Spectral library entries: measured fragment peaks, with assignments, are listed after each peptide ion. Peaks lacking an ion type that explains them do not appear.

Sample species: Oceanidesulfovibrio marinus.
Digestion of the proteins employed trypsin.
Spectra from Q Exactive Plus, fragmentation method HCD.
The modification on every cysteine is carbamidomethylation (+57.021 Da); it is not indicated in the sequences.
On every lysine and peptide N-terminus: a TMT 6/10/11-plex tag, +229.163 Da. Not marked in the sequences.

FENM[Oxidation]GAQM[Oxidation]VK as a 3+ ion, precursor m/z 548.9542
#1 101.0712 | 10.3 <imm Q>
#2 102.0553 | 8.5 <imm E>
#3 230.1698 | 23.2 <tag ion>
#4 376.2748 | 100.0 <y1>
#5 377.2386 | 4.9 <b1>
#6 475.3432 | 39.6 <y2>
#7 506.2838 | 13.1 <b2>
#8 558.3802 | 17.8 <y3-CH4SO>
#9 620.3224 | 26.4 <b3>
#10 622.3785 | 14.5 <y3>
#11 686.4392 | 10.0 <y4-CH4SO>
#12 733.4102 | 6.1 <y4-NH3>
#13 750.4378 | 9.0 <y4>
#14 760.3834 | 8.0 <b5-CH4SO>
#15 824.3795 | 16.1 <b5>
#16 831.4178 | 7.8 <b6-CH4SO>
#17 895.4177 | 10.8 <b6>
Reliability: near certain, 99%

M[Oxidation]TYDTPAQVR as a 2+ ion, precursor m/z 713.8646
#1 101.0712 | 2.4 <imm Q>
#2 158.0919 | 1.1 <y1-NH3>
#3 175.1188 | 9.4 <y1>
#4 230.1701 | 6.6 <tag ion>
#5 257.1604 | 1.2 <y2-NH3>
#6 377.2049 | 2.0 <b1>
#7 478.2515 | 2.2 <b2>
#8 570.3343 | 2.4 <y5>
#9 654.3562 | 1.1 <y6-NH3>
#10 671.3828 | 14.7 <y6>
#11 681.8640 | 100.0 <p-CH4SO(2+)>
#12 692.3457 | 12.4 <b4-CH4SO>
#13 756.3412 | 3.1 <b4>
#14 793.3906 | 1.9 <b5-CH4SO>
#15 857.3855 | 1.6 <b5>
#16 949.4689 | 2.9 <y8>
#17 1050.5151 | 2.1 <y9>
Reliability: near certain, 99%

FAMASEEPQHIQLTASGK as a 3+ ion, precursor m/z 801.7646
#1 102.0553 | 5.2 <imm E>
#2 110.0714 | 100.0 <imm H>
#3 223.1548 | 8.6 <int(HI-CO)>
#4 226.1181 | 18.6 <int(PQ)>
#5 230.1698 | 31.4 <tag ion>
#6 242.1497 | 4.7 <int(IQ)>
#7 251.1496 | 12.5 <int(HI)>
#8 363.1765 | 8.8 <int(PQH)>
#9 376.2749 | 11.8 <y1>
#10 377.2385 | 10.5 <b1>
#11 379.2079 | 4.4 <int(QHI)>
#12 433.2960 | 25.0 <y2>
#13 448.2747 | 9.2 <b2>
#14 520.3282 | 42.6 <y3>
#15 579.3154 | 9.4 <b3>
#16 591.3654 | 42.4 <y4>
#17 592.3548 | 25.7 <y9(2+)>
#18 650.3511 | 10.4 <b4>
#19 670.8129 | 5.4 <b10-NH3(2+)>
#20 679.3229 | 81.0 <b10(2+)>
#21 692.4126 | 71.0 <y5>
#22 704.9082 | 19.0 <y11(2+)>
#23 735.8649 | 41.4 <b11(2+)>
#24 769.4231 | 5.9 <y12(2+)>
#25 795.7568 | 7.5 <p-H2O(3+)>
#26 796.0900 | 18.3 <p-NH3(3+)>
#27 799.8945 | 47.0 <b12(2+)>
#28 805.4966 | 45.3 <y6>
#29 856.4360 | 18.8 <b13(2+)>
#30 866.4261 | 18.6 <b6>
#31 897.9531 | 10.2 <b14-H2O(2+)>
#32 906.9606 | 4.8 <b14(2+)>
#33 915.5454 | 7.8 <y7-H2O>
#34 916.5313 | 17.0 <y7-NH3>
#35 933.5562 | 61.5 <y7>
#36 967.4728 | 6.0 <a7>
#37 995.4692 | 56.1 <b7>
#38 1046.6389 | 26.3 <y8>
#39 1183.7003 | 4.7 <y9>
#40 1192.5830 | 4.7 <a9>
#41 1220.5803 | 40.9 <b9>
Reliability: near certain, 99%

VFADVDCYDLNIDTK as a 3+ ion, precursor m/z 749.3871
#1 120.0807 | 17.4 <imm F>
#2 133.0428 | 25.0 <imm C(cam)>
#3 136.0755 | 89.0 <imm Y>
#4 200.1390 | 14.0 <int(LN-CO)>
#5 201.1230 | 11.5 <int(DL-CO)>
#6 215.1023 | 6.8 <int(DV)>
#7 228.1337 | 14.4 <int(LN)>
#8 229.1179 | 8.1 <int(DL)>
#9 230.1697 | 36.3 <tag ion>
#10 276.0641 | 17.0 <int(DC)>
#11 279.0965 | 11.4 <int(YD)>
#12 329.2376 | 13.7 <b1>
#13 343.1603 | 6.3 <int(DLN)>
#14 376.2748 | 62.9 <y1>
#15 439.1270 | 21.8 <int(DCY)>
#16 476.3073 | 8.0 <b2>
#17 477.3224 | 66.6 <y2>
#18 547.3427 | 13.1 <b3>
#19 554.1539 | 10.9 <int(DCYD)>
#20 574.3384 | 10.2 <y3-H2O>
#21 592.3490 | 100.0 <y3>
#22 662.3698 | 50.7 <b4>
#23 705.4339 | 31.8 <y4>
#24 761.4354 | 35.4 <b5>
#25 802.4512 | 10.9 <y5-NH3>
#26 819.4757 | 28.5 <y5>
#27 876.4653 | 44.4 <b6>
#28 932.5607 | 5.4 <y6>
#29 1030.5594 | 6.3 <y7-NH3>
#30 1036.4958 | 20.0 <b7>
#31 1047.5911 | 5.5 <y7>
#32 1199.5531 | 5.3 <b8>
#33 1314.5846 | 22.7 <b9>
Reliability: near certain, 99%

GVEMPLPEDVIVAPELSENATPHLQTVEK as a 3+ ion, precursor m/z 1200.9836
#1 110.0715 | 26.8 <imm H>
#2 230.1699 | 22.2 <tag ion>
#3 268.1651 | 23.4 <int(VAP)>
#4 340.1860 | 13.0 <int(LPE)>
#5 342.1289 | 65.6 <int(PED)>
#6 376.2752 | 24.8 <y1>
#7 381.2489 | 25.1 <int(IVAP)>
#8 441.1973 | 22.8 <int(PEDV)>
#9 505.3174 | 18.4 <y2>
#10 515.3022 | 29.6 <b3>
#11 542.3234 | 11.2 <y7(2+)>
#12 590.8479 | 54.6 <y8(2+)>
#13 646.3427 | 51.0 <b4>
#14 705.4364 | 13.6 <y4>
#15 833.4948 | 21.9 <y5>
#16 856.4794 | 100.0 <b6>
#17 946.5756 | 19.8 <y6>
#18 1011.5393 | 33.5 <y16(2+)>
#19 1047.0564 | 14.3 <y17(2+)>
#20 1047.5583 | 20.6 <y17(2+) 13C>
#21 1180.6898 | 70.3 <y8>
#22 1197.6031 | 26.6 <b9>
#23 1281.7391 | 11.0 <y9>
#24 1296.6699 | 19.4 <b10>
#25 1508.8217 | 25.2 <b12>
#26 1579.8579 | 32.7 <b13>
#27 2022.0693 | 19.9 <y16>
Reliability: near certain, 99%

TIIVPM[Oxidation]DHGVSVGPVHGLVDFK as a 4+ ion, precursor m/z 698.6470
#1 110.0714 | 100.0 <imm H>
#2 120.0807 | 11.2 <imm F>
#3 230.1695 | 21.0 <tag ion>
#4 376.2745 | 31.2 <y1>
#5 522.8038 | 24.1 <y7(2+)>
#6 523.3428 | 41.6 <y2>
#7 557.3843 | 18.5 <b3>
#8 629.0101 | 15.8 <b16(3+)>
#9 638.3702 | 44.5 <y3>
#10 648.0173 | 45.3 <b17(3+)>
#11 654.8625 | 11.1 <b10(2+)>
#12 656.4519 | 30.2 <b4>
#13 685.7117 | 13.5 <b18(3+)>
#14 737.4373 | 36.6 <y4>
#15 776.4230 | 24.2 <b13(2+)>
#16 820.4734 | 13.2 <y14(2+)>
#17 850.5244 | 12.5 <y5>
#18 874.4828 | 31.3 <b15(2+)>
#19 907.5425 | 33.3 <y6>
Reliability: near certain, 98%